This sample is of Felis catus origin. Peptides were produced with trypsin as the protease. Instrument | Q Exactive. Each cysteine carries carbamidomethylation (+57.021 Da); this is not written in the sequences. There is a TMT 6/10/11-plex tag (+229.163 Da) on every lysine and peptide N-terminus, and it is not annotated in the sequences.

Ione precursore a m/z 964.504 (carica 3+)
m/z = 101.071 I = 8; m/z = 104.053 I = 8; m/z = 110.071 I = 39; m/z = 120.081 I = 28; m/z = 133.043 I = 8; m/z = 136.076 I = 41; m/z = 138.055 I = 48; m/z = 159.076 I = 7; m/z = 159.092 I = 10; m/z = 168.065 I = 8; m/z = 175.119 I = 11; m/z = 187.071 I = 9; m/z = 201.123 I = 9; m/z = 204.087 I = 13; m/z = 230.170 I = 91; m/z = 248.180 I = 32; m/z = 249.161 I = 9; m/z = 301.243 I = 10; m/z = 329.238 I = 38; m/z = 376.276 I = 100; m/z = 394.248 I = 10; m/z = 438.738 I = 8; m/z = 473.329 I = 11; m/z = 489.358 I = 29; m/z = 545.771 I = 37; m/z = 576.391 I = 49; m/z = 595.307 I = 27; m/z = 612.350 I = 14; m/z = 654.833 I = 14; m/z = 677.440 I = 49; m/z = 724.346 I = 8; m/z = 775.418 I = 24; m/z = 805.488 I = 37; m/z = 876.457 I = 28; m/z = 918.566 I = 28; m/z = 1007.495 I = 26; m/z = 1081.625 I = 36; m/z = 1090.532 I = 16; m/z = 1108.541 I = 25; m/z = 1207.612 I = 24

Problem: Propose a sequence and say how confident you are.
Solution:
1) VPGEYTMTVTGEGCVYLQTSLK: 99%

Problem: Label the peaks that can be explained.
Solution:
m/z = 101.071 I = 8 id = imm Q; m/z = 104.053 I = 8 id = imm M; m/z = 110.071 I = 39 id = unknown; m/z = 120.081 I = 28 id = unknown; m/z = 133.043 I = 8 id = imm C(cam); m/z = 136.076 I = 41 id = imm Y; m/z = 138.055 I = 48 id = unknown; m/z = 159.076 I = 7 id = internal TG; m/z = 159.092 I = 10 id = unknown; m/z = 168.065 I = 8 id = unknown; m/z = 175.119 I = 11 id = unknown; m/z = 187.071 I = 9 id = internal GE; m/z = 201.123 I = 9 id = internal TV; m/z = 204.087 I = 13 id = unknown; m/z = 230.170 I = 91 id = tag ion; m/z = 248.180 I = 32 id = unknown; m/z = 249.161 I = 9 id = unknown; m/z = 301.243 I = 10 id = a1+; m/z = 329.238 I = 38 id = b1+; m/z = 376.276 I = 100 id = y1+; m/z = 394.248 I = 10 id = y5-H2O++; m/z = 438.738 I = 8 id = unknown; m/z = 473.329 I = 11 id = unknown; m/z = 489.358 I = 29 id = y2+; m/z = 545.771 I = 37 id = unknown; m/z = 576.391 I = 49 id = y3+; m/z = 595.307 I = 27 id = unknown; m/z = 612.350 I = 14 id = b4+; m/z = 654.833 I = 14 id = unknown; m/z = 677.440 I = 49 id = y4+; m/z = 724.346 I = 8 id = unknown; m/z = 775.418 I = 24 id = b5+; m/z = 805.488 I = 37 id = y5+; m/z = 876.457 I = 28 id = b6+; m/z = 918.566 I = 28 id = y6+; m/z = 1007.495 I = 26 id = b7+; m/z = 1081.625 I = 36 id = y7+; m/z = 1090.532 I = 16 id = b8-H2O+; m/z = 1108.541 I = 25 id = b8+; m/z = 1207.612 I = 24 id = b9+